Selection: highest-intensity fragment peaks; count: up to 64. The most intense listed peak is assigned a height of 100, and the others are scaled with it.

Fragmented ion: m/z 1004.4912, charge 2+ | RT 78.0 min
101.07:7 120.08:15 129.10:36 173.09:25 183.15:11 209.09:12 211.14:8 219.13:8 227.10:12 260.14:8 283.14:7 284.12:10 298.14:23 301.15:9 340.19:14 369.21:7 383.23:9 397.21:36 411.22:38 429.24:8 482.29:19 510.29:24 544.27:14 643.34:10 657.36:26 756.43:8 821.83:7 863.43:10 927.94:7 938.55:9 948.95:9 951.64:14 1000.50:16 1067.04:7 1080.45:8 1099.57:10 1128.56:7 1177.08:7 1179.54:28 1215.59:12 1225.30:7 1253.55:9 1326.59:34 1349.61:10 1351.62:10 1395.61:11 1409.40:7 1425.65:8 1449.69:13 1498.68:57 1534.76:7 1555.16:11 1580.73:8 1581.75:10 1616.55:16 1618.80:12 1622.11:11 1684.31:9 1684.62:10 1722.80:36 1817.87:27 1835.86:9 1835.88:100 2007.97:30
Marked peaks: 173.09 [y2] | 301.15 [y3] | 429.24 [y4] | 1351.62 [y12] | 1498.68 [y13] | 211.14 [b2] | 340.19 [b3] | 411.22 [b4] | 510.29 [b5] | 657.36 [b6] | 756.43 [b7] | 1000.50 [b9] | 1099.57 [b10] | 1835.88 [b16] | 283.14 [y3-H2O] | 284.12 [y3-NH3] | 1580.73 [y14-NH3] | 1817.87 [b16-H2O] | 183.15 [a2] | 383.23 [a4] | 482.29 [a5] | 2007.97 [prec] | 209.09 [int. PE-H2O] | 227.10 [int. PE] | 260.14 [int. MK] | 298.14 [int. PEA] | 397.21 [int. PEAV] | 544.27 [int. PEAVF] | 643.34 [int. PEAVFV] | 101.07 [imm. Q] | 120.08 [imm. F] | 1581.75 [y14-NH3 iso1]
Peptide call: IPEAVFVEDVDSFMKQPG (confidence 0.98)
Molecular formula: C91H138N20O29S
Calculated monoisotopic mass: 2006.9659 Da
Error: +1.0 ppm
Share of listed intensity explained: 61%
Backbone bonds with an ion: 11 of 17
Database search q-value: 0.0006
Source protein: Prefoldin subunit 3 (VBP1, Q2TBX2)
Organism: Bos taurus
Measured neutral mass: 2006.968 Da

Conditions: Taxon: Bos taurus. No digest: the peptides were measured without adding a protease.